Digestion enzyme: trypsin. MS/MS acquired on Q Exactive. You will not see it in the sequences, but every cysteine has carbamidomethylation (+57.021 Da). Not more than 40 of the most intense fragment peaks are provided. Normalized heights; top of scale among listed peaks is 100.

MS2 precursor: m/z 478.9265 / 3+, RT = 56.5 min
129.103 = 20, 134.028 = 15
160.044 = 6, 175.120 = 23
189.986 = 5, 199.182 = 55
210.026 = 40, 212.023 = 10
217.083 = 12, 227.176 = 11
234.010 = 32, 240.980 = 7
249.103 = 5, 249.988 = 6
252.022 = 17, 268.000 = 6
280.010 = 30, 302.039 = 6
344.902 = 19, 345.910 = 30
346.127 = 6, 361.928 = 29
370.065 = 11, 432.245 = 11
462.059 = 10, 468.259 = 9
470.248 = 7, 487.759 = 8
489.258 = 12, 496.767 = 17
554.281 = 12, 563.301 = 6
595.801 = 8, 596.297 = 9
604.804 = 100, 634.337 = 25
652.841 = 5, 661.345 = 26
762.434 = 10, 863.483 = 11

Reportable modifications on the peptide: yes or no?
No, none to report.

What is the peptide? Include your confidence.
IITDETKAEMKR
Conf.: 0.98

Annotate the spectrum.
175.120 y1, 563.301 y4, 634.337 y5, 762.434 y6, 863.483 y7, 432.245 y7 2+, 496.767 y8 2+, 554.281 y9 2+, 604.804 y10 2+, 661.345 y11 2+, 227.176 b2, 487.759 y8-H2O 2+, 595.801 y10-H2O 2+, 596.297 y10-NH3 2+, 199.182 a2, 217.083 int(TD), 346.127 int(TDE)